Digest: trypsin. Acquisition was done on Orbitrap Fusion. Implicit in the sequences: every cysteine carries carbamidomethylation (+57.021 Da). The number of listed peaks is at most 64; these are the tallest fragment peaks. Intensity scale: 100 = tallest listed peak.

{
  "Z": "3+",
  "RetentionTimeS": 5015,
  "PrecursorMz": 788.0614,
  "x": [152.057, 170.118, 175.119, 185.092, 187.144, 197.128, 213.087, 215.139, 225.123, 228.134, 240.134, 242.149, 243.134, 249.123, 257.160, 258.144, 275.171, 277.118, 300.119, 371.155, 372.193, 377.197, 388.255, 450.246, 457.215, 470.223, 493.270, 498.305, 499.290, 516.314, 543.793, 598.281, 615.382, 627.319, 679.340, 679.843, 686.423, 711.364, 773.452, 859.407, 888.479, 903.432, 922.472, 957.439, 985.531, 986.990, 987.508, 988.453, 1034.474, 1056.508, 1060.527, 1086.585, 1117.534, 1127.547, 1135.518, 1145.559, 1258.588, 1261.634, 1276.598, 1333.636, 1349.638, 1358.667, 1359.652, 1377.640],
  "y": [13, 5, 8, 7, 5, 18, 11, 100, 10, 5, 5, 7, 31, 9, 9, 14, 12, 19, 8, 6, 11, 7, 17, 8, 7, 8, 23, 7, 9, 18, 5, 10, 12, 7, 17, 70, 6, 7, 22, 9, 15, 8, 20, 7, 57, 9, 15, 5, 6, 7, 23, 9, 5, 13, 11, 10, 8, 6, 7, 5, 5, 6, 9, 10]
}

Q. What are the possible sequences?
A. EIFEGENRVAMTPDSAVQLQK
Estimated probability: 0.99

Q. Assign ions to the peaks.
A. 185.09 internal PD-28, 213.09 internal PD, 215.14 a2, 225.12 b2-18, 228.13 internal VQ, 242.15 internal QL, 243.13 b2, 249.12 internal FE-28, 257.16 y2-18, 258.14 y2-17, 275.17 y2, 277.12 internal FE, 300.12 internal PDS, 371.16 internal PDSA, 372.19 b3-18, 388.26 y3, 457.22 internal GENR, 470.22 internal PDSAV, 493.27 y9(2+), 498.31 y4-18, 499.29 y4-17, 516.31 y4, 543.79 y10(2+), 598.28 internal PDSAVQ, 615.38 y5, 686.42 y6, 773.45 y7, 888.48 y8, 922.47 y17(2+), 957.44 b8-18, 985.53 y9, 986.99 y18(2+), 1056.51 b9-18, 1060.53 y19(2+), 1086.59 y10, 1127.55 b10-18, 1145.56 b10, 1258.59 b11-18, 1276.60 b11, 1377.64 b12